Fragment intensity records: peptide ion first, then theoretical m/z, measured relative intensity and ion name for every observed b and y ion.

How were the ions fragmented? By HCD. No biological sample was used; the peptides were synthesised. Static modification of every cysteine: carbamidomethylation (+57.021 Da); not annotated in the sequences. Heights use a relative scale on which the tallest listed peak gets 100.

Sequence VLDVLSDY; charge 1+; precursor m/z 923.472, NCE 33
182.0812	4	y1
213.1598	21	b2
297.1081	7	y2
328.1867	100	b3
384.1401	5	y3
427.2551	23	b4
497.2242	3	y4
540.3392	4	b5
627.3712	1	b6

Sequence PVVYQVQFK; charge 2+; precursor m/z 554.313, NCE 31
147.1128	16	y1
197.1284	86	b2
294.1812	24	y2
296.1969	27	b3
422.2398	22	y3
459.2602	5	b4
521.3082	20	y4
587.3188	9	b5
649.3668	14	y5
686.3872	5	b6
812.4301	52	y6
814.4457	5	b7
911.4985	100	y7
961.5142	1	b8
1010.5670	23	y8

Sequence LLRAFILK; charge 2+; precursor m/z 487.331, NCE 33
147.1128	53	y1
227.1754	2	b2
260.1969	25	y2
301.1947	4	b5^2
373.2809	2	y3
383.2765	5	b3
430.7895	1	y7^2
454.3136	3	b4
591.3865	2	y5
601.3820	54	b5
714.4661	100	b6
747.4875	3	y6
827.5502	44	b7
860.5717	3	y7

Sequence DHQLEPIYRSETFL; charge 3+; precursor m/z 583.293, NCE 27
132.1019	73	y1
253.0931	35	b2
279.1703	24	y2
312.1428	2	b5^2
360.6692	6	b6^2
380.2180	1	y3
381.1517	26	b3
494.2358	22	b4
563.3006	6	y9^2
576.7935	5	b9^2
596.2926	1	y5
620.3094	2	b10^2
623.2784	46	b5
684.8307	24	b11^2
720.3311	5	b6
735.3546	100	b12^2
752.3937	5	y6
808.8888	42	b13^2
833.4152	3	b7
915.4570	15	y7
996.4785	3	b8
1125.5939	4	y9

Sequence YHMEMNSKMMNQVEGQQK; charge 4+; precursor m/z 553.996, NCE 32
147.1128	11	y1
275.1714	10	y2
301.1295	39	b2
432.1700	12	b3
460.2514	37	y4
466.5205	2	b11^3
531.2559	1	y9^2
561.2126	18	b4
576.7354	8	b9^2
589.2940	100	y5
604.2509	6	b15^3
642.2556	10	b10^2
688.3624	23	y6
692.2531	9	b5
699.2771	10	b11^2
763.3064	11	b12^2
806.2960	5	b6
893.3281	5	b7

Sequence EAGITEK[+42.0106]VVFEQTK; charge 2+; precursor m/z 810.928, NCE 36
147.1128	22	y1
201.0870	23	b2
248.1605	39	y2
258.1085	82	b3
371.1925	8	b4
376.2191	29	y3
505.2617	53	y4
652.3301	100	y5
751.3985	89	y6
850.4669	46	y7
1020.5724	30	y8
1149.6150	19	y9
1250.6627	34	y10

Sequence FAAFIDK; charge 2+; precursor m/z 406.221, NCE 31
147.1128	28	y1
219.1128	98	b2
262.1397	100	y2
290.1499	51	b3
375.2238	58	y3
522.2922	34	y4
593.3293	91	y5
664.3665	67	y6

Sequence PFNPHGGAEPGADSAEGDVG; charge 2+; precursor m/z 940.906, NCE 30
175.1077	10	y2
245.1284	17	b2
290.1347	2	y3
347.1561	1	y4
359.1714	28	b3
456.2242	2	b4
476.1987	5	y5
502.7329	2	b10^2
531.2436	7	b11^2
547.2358	2	y6
566.7621	6	b12^2
593.2831	14	b5
624.2756	16	b13^2
634.2679	2	y7
650.3045	10	b6
667.7916	19	b14^2
703.3102	13	b15^2
707.3260	6	b7
767.8315	16	b16^2
778.3631	19	b8
796.3422	5	b17^2
853.8557	38	b18^2
903.3899	5	b19^2
907.4057	100	b9
974.4061	27	y11
1004.4584	4	b10
1061.4799	7	b11
1132.5171	15	b12
1247.5439	11	b13
1288.5288	1	y15
1334.5760	5	b14
1405.6132	7	b15
1425.5876	1	y16
1522.6405	2	y17
1534.6558	3	b16
1706.7041	1	b18

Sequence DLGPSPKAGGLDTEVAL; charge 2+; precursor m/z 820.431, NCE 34
132.1019	43	y1
203.1390	80	y2
229.1183	100	b2
286.1397	42	b3
302.2074	10	y3
383.1925	11	b4
412.2191	23	b9^2
440.7298	36	b10^2
470.2245	28	b5
497.2718	10	b11^2
554.7853	48	b12^2
605.3091	90	b13^2
669.8304	15	b14^2
695.3723	10	b7
766.4094	38	b8
823.4308	44	b9
880.4523	75	b10
993.5364	58	b11
1108.5634	92	b12
1209.6110	32	b13
1338.6536	78	b14
1437.7220	7	b15